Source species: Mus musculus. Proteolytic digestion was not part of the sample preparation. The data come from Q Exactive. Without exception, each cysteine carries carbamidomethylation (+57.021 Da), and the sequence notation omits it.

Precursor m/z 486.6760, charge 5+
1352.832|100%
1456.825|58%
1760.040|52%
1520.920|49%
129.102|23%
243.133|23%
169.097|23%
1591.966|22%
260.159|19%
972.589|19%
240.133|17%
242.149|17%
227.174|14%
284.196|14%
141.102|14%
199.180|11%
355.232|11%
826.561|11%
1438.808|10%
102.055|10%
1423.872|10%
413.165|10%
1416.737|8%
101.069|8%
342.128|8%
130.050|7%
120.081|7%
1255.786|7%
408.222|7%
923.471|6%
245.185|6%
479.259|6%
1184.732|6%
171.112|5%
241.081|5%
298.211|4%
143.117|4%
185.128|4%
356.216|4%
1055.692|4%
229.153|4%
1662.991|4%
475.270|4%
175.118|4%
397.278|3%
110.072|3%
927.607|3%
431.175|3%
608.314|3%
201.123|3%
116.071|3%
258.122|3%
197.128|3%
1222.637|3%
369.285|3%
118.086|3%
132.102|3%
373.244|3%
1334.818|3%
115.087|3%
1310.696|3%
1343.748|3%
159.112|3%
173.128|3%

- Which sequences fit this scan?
  1) [+42.0106]-SETAPAAPAAPAPAEKTPVKKKAR - 0.99

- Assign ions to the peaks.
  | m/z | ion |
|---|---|
| 102.055 | a(1)+ |
| 130.050 | b(1)+ |
| 141.102 | int AP-CO |
| 169.097 | int AP |
| 175.118 | y(1)+ |
| 197.128 | int PV |
| 240.133 | int APA |
| 241.081 | b(2)-H2O+ |
| 342.128 | b(3)-H2O+ |
| 408.222 | int PAAPA |
| 413.165 | b(4)-H2O+ |
| 431.175 | b(4)+ |
| 479.259 | int PAAPAA |
| 826.561 | y(7)+ |
| 927.607 | y(8)+ |
| 1055.692 | y(9)+ |
| 1184.732 | y(10)+ |
| 1255.786 | y(11)+ |
| 1334.818 | y(12)-H2O+ |
| 1352.832 | y(12)+ |
| 1423.872 | y(13)+ |
| 1520.920 | y(14)+ |
| 1591.966 | y(15)+ |
| 1662.991 | y(16)+ |
| 1760.040 | y(17)+ |

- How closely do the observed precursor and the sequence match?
  The calculated m/z comes out at 486.6760, for an error of -0.1 ppm.

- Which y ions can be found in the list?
  y1, y7, y8, y9, y10, y11, y12, y13, y14, y15, y16 and y17.